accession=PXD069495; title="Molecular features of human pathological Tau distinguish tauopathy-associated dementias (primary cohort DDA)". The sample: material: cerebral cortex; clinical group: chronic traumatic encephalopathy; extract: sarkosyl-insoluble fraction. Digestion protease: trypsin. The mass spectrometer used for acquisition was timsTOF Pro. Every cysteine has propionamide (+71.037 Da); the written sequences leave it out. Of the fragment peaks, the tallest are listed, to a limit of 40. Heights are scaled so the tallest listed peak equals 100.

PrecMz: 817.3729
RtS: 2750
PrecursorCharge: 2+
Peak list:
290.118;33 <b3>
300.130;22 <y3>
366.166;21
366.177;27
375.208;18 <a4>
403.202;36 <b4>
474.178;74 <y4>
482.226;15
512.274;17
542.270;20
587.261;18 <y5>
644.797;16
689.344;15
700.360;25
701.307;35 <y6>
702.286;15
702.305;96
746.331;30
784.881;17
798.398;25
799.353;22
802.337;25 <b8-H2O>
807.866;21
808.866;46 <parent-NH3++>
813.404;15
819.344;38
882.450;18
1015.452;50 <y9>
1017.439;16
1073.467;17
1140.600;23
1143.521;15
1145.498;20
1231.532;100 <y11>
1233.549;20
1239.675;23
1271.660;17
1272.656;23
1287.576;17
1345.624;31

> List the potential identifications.
* M(ox)AAISESNINLCGSH [very high]